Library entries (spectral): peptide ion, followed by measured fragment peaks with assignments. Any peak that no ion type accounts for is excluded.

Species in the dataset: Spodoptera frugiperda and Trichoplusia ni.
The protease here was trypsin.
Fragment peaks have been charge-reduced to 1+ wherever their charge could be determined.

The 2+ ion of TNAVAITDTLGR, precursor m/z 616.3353
112.087, int 34 <Imm-R-NH3>
143.118, int 98 <internal-AV-CO>
157.134, int 34 <internal-AI-CO>
158.092, int 77 <y1-NH3>
171.113, int 78 <internal-AV>
175.119, int 240 <y1>
185.128, int 24 <internal-AI>
186.088, int 49 <internal-NA>
187.144, int 21 <internal-IT-CO>
188.103, int 53 <a2>
189.087, int 22 <internal-TD-CO>
197.129, int 27 <internal-IT-H2O>
198.087, int 42 <b2-H2O>
199.072, int 73 <b2-NH3>
215.114, int 36 <y2-NH3>
215.139, int 128 <internal-IT>
216.098, int 984 <b2>
217.082, int 28 <internal-TD>
232.140, int 57 <y2>
242.150, int 46 <internal-AVA>
269.124, int 72 <b3-H2O>
270.108, int 59 <b3-NH3>
285.156, int 44 <internal-NAV>
287.135, int 867 <b3>
318.130, int 35 <internal-TDT>
345.225, int 32 <y3>
356.192, int 25 <internal-NAVA>
358.209, int 42 <a4>
369.175, int 43 <b4-NH3>
386.203, int 50 <b4>
429.246, int 27 <y4-NH3>
439.230, int 23 <b5-H2O>
440.215, int 29 <b5-NH3>
446.272, int 372 <y4>
457.240, int 27 <b5>
561.300, int 88 <y5>
645.323, int 25 <y6-NH3>
662.346, int 338 <y6>
775.430, int 361 <y7>
828.457, int 33 <y8-H2O>
846.467, int 1000 <y8>
869.445, int 60 <b9-H2O>
945.536, int 334 <y9>
1016.572, int 239 <y10>
Assignment confidence: confident

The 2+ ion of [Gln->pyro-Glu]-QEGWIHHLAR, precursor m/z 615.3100
110.072, int 761 <Imm-H>
158.092, int 108 <y1-NH3>
159.092, int 357 <Imm-W>
175.119, int 723 <y1>
213.087, int 62 <a2>
241.081, int 75 <b2>
246.156, int 178 <y2>
359.240, int 242 <y3>
456.188, int 527 <a4>
479.274, int 64 <y4-NH3>
484.182, int 263 <b4>
496.300, int 680 <y4>
633.358, int 1000 <y5>
706.328, int 56 <a6>
734.327, int 121 <b6>
746.446, int 248 <y6>
Assignment confidence: confident

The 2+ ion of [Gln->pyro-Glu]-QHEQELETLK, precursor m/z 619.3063
110.072, int 203 <Imm-H>
129.103, int 329 <y1-H2O>
130.086, int 288 <y1-NH3>
147.113, int 456 <y1>
187.144, int 58 <internal-TL-CO>
197.128, int 22 <internal-TL-H2O>
213.087, int 83 <internal-ET-H2O>
215.139, int 46 <internal-TL>
221.103, int 602 <a2>
231.099, int 46 <internal-ET>
240.098, int 62 <internal-EQ-H2O>
242.187, int 30 <y2-H2O>
243.133, int 45 <internal-EL>
249.098, int 1000 <b2>
258.108, int 62 <internal-EQ>
260.197, int 165 <y2>
326.170, int 58 <internal-LET-H2O>
344.182, int 40 <internal-LET>
350.145, int 77 <a3>
361.244, int 196 <y3>
369.141, int 57 <internal-EQE-H2O>
378.141, int 316 <b3>
387.148, int 27 <internal-EQE>
395.167, int 97 <internal-HEQ>
472.281, int 43 <y4-H2O>
490.289, int 84 <y4>
500.233, int 29 <internal-EQEL>
506.199, int 228 <b4>
603.372, int 98 <y5>
610.303, int 32 <parent-H2O^2>
610.799, int 42 <parent-NH3^2>
617.231, int 25 <b5-H2O>
635.242, int 394 <b5>
714.406, int 29 <y6-H2O>
720.326, int 22 <a6>
730.318, int 27 <b6-H2O>
731.302, int 28 <b6-NH3>
732.416, int 112 <y6>
748.326, int 155 <b6>
842.470, int 24 <y7-H2O>
843.451, int 101 <y7-NH3>
859.358, int 25 <b7-H2O>
877.368, int 115 <b7>
960.403, int 110 <b8-H2O>
971.503, int 58 <y8-H2O>
989.516, int 144 <y8>
Assignment confidence: confident

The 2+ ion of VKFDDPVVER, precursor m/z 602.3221
120.081, int 85 <Imm-F>
158.092, int 30 <y1-NH3>
175.119, int 261 <y1>
211.144, int 39 <b2-NH3>
228.170, int 112 <b2>
287.133, int 20 <y2-NH3>
296.197, int 24 <internal-PVV>
304.164, int 112 <y2>
375.238, int 56 <b3>
378.129, int 22 <internal-FDD>
386.202, int 29 <y3-NH3>
391.197, int 19 <internal-KFD>
403.231, int 22 <y3>
506.224, int 38 <internal-KFDD>
582.323, int 27 <y5-NH3>
599.350, int 1000 <y5>
605.293, int 17 <b5>
714.377, int 147 <y6>
829.402, int 144 <y7>
976.472, int 447 <y8>
1087.541, int 24 <y9-NH3>
1104.567, int 117 <y9>
Assignment confidence: confident

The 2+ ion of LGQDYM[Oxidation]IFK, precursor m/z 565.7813
120.081, int 945 <Imm-F>
129.102, int 1000 <y1-H2O>
130.086, int 543 <y1-NH3>
136.076, int 498 <Imm-Y>
143.118, int 274 <a2>
147.113, int 938 <y1>
171.113, int 375 <b2>
276.172, int 153 <y2-H2O>
294.181, int 947 <y2>
301.115, int 136 <internal-GQD>
407.156, int 47 <internal-QDY>
407.266, int 303 <y3>
424.189, int 63 <internal-YM[Oxidation]I>
426.132, int 258 <internal-DYM[Oxidation]>
471.722, int 97 <y7-H2O^2>
490.303, int 185 <y4-CH4SO>
539.217, int 46 <internal-DYM[Oxidation]I>
554.195, int 41 <internal-QDYM[Oxidation]>
554.300, int 146 <y4>
653.365, int 250 <y5-CH4SO>
660.296, int 93 <b6-CH4SO>
717.364, int 231 <y5>
768.394, int 365 <y6-CH4SO>
832.389, int 266 <y6>
896.449, int 81 <y7-CH4SO>
943.423, int 60 <y7-NH3>
953.473, int 593 <y8-CH4SO>
1000.438, int 66 <y8-NH3>
1017.469, int 272 <y8>
Assignment confidence: confident